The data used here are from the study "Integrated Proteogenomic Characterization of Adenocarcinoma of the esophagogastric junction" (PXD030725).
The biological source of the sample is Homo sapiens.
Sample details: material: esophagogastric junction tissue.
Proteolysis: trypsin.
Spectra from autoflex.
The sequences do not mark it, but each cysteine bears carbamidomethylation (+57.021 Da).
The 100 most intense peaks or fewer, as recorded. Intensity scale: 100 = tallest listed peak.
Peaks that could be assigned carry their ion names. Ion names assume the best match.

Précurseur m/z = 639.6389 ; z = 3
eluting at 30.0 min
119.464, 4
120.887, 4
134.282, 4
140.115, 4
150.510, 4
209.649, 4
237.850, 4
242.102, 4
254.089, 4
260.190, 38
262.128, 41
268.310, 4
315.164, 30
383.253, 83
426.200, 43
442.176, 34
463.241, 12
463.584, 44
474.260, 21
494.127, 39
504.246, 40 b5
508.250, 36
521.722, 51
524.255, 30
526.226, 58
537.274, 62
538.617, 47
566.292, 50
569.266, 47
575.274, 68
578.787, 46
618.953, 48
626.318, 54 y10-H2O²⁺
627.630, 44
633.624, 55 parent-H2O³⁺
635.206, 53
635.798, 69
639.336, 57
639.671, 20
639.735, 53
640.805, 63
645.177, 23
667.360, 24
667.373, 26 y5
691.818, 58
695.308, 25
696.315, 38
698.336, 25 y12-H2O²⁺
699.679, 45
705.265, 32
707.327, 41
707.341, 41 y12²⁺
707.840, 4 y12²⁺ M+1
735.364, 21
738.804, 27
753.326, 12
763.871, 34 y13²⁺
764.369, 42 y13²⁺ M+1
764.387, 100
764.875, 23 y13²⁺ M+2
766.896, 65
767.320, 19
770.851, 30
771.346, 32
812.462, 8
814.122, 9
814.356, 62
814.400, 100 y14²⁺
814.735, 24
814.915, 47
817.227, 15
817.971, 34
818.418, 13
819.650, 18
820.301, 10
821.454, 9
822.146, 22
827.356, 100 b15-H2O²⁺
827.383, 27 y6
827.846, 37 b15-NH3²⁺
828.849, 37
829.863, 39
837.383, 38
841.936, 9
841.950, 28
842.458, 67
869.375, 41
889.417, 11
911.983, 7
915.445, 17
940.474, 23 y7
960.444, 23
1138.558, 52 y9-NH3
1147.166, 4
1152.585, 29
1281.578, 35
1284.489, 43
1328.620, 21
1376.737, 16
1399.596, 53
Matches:
#1 TGMTLSGNNTICFHHVK, probability 90%
Modified residues: only the fixed ones
Matched intensity: 20%
Bonds covered: 6 of 16
Precursor neutral mass: 1915.895 Da
Order not shown by the fragments: T1-M3, S6-T10, F13-K17